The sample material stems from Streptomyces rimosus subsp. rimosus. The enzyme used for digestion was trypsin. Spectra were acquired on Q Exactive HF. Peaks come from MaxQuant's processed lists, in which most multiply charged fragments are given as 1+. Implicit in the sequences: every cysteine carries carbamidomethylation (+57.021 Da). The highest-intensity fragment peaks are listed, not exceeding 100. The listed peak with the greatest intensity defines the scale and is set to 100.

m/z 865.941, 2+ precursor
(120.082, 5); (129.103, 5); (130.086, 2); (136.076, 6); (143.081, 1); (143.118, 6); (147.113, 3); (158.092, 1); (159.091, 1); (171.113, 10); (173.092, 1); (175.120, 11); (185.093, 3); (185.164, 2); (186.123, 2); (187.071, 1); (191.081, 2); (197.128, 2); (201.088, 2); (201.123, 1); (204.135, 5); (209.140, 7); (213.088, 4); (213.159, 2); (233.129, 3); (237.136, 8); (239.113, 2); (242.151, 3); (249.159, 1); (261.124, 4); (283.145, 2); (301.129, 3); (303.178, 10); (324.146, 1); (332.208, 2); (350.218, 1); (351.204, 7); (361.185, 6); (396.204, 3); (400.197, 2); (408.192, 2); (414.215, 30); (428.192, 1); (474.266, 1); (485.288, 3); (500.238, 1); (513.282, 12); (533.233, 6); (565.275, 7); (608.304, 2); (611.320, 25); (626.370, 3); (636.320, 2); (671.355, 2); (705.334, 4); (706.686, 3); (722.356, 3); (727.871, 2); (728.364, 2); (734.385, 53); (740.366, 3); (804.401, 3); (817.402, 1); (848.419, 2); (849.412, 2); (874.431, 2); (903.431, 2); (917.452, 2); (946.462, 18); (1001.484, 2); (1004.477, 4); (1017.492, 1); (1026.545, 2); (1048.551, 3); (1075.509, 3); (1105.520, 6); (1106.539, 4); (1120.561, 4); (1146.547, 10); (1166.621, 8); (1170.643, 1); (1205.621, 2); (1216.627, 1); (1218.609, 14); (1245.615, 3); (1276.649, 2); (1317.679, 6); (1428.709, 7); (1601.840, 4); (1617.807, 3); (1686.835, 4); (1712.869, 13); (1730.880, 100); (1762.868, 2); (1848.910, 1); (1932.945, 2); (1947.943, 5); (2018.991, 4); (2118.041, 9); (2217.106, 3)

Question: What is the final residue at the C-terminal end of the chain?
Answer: K = lysine.

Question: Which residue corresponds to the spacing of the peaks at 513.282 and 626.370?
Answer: Observed 113.088, residue mass 113.084, matched to leucine or isoleucine (L/I).

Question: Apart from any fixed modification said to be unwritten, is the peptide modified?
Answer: Nope.

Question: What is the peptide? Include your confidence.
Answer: LYHVITTYEPYFGK
Match probability: 99%

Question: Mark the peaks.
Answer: imm. F 120.082, y1-H2O 129.103, y1-NH3 130.086, imm. Y 136.076, y1 147.113, y2-H2O 186.123, y2 204.135, a2 249.159, internal HVI 350.218, y3 351.204, b3-H2O 396.204, internal YHV 400.197, internal PYF 408.192, b3 414.215, a4 485.288, b4 513.282, y5 611.320, b5 626.370, y6-H2O 722.356, y12 2+ 727.871, y6 740.366, y7 903.431, y8 1004.477, y9 1105.520, b9 1120.561, y10 1218.609, y11 1317.679, y13 1617.807, p 1730.880

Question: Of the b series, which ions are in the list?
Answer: b3, b4, b5 and b9.

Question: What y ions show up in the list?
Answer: y1, y2, y3, y5, y6, y7, y8, y9, y10, y11, y12 and y13.

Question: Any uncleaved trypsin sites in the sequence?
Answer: None present.